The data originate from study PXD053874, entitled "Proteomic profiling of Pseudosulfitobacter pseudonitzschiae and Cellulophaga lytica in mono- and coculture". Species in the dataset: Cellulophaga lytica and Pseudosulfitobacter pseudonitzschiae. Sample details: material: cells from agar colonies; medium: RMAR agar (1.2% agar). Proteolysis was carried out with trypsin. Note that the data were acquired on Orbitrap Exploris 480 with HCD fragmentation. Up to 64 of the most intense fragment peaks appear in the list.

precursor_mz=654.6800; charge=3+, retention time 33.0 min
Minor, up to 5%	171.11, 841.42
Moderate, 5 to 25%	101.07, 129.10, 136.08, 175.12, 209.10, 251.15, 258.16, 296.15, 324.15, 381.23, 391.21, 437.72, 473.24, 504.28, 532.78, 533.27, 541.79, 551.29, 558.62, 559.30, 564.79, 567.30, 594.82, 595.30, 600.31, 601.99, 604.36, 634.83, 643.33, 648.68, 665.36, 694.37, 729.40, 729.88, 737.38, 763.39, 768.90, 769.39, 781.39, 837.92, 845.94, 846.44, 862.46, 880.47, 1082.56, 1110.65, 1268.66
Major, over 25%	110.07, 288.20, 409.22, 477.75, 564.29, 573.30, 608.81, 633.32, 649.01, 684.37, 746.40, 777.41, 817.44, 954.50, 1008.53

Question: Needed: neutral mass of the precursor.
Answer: 1961.018 Da, where the mass equals 3 times (m/z − 1.00728).

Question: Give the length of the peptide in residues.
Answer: Peptide length = 17 residues.

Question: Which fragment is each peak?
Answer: 110.07 -> H immonium, 817.44 -> y7, 746.40 -> y6, 777.41 -> y13++, 954.50 -> y8, 633.32 -> y5, 288.20 -> y2, 477.75 -> y8++, 564.29 -> b10-H2O++, 1008.53 -> b9, 684.37 -> y12++, 573.30 -> b10++, 608.81 -> b11++, 409.22 -> b4, 649.01 -> precursor-NH3+++, 634.83 -> y11++, 381.23 -> a4, 504.28 -> y4, 595.30 -> b5, 846.44 -> y14++ M+1, 694.37 -> b6, 648.68 -> precursor-H2O+++, 845.94 -> y14++, 1082.56 -> y9, 862.46 -> b8-H2O, 175.12 -> y1, 567.30 -> a5, 101.07 -> Q immonium, 533.27 -> y9-NH3++, 880.47 -> b8, 1268.66 -> y11, 601.99 -> y15+++, 781.39 -> b7, 324.15 -> internal-HW, 763.39 -> b7-H2O, 296.15 -> internal-HW-CO, 532.78 -> y9-H2O++, 251.15 -> internal-LH, 729.88 -> b13++, 768.90 -> y13-NH3++, 600.31 -> b11-NH3++, 837.92 -> b15++, 209.10 -> internal-HA, 541.79 -> y9++, 564.79 -> b10-NH3++, 665.36 -> b12++

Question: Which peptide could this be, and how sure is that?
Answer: GTLHWVSVQHAIESEIR - 99%